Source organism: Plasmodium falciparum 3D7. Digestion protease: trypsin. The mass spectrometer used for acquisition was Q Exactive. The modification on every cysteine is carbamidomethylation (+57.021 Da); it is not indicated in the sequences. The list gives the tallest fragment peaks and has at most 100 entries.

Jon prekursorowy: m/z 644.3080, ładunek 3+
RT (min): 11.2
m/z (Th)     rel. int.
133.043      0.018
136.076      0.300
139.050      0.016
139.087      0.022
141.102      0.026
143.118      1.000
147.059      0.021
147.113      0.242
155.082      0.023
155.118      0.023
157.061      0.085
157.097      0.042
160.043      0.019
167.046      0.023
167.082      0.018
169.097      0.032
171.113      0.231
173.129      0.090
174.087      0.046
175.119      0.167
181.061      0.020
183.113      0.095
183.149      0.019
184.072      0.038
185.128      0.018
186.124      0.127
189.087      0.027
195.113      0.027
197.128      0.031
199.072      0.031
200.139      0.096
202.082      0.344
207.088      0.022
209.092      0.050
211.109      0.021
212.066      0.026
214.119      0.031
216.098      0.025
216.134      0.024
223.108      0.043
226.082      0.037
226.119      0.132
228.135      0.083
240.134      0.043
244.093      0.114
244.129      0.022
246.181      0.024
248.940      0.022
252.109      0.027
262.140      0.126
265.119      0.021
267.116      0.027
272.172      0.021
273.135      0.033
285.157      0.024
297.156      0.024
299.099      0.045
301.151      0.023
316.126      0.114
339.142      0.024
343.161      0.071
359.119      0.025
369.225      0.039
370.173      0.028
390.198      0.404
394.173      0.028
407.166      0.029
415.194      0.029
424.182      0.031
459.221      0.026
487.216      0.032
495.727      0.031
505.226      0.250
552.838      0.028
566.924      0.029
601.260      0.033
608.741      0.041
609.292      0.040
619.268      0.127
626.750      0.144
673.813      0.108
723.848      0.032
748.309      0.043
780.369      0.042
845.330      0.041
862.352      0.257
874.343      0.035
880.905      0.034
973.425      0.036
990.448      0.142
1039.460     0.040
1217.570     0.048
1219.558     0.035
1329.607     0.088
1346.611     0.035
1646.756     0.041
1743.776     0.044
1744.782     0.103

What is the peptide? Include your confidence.
1) GLNSNVENIKNENN[+0.9840]GADK (0.98)

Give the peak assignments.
{"143.118": "a2+", "390.198": "y4+", "202.082": "NS internal", "862.352": "y8+", "505.226": "y5+", "147.113": "y1+", "171.113": "b2+", "990.448": "y9+", "186.124": "NV-CO internal", "619.268": "y6+", "262.140": "y2+", "244.093": "EN internal", "316.126": "NSN internal", "673.813": "y12++", "200.139": "LN-CO internal", "228.135": "LN internal", "343.161": "NVE internal", "1217.570": "y11+", "174.087": "NS-CO internal", "1743.776": "y16-NH3+", "748.309": "y7+", "780.369": "y14++", "845.330": "y8-NH3+", "1646.756": "y15+", "609.292": "y11++", "184.072": "NS-H2O internal", "226.082": "EN-H2O internal", "973.425": "y9-NH3+", "1346.611": "y12+", "880.905": "y16++", "601.260": "y6-H2O+", "487.216": "y5-H2O+", "214.119": "NV internal", "495.727": "y9++", "415.194": "NSNV internal", "216.098": "EN-CO internal", "359.119": "ENN[+0.9840] internal", "285.157": "b3+", "301.151": "SNV internal", "244.129": "y2-H2O+"}

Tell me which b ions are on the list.
b2 and b3.

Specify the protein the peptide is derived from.
Eukaryotic translation initiation factor 2-alpha kinase PK4 (PK4, C6KTB8), residues 3055 to 3072.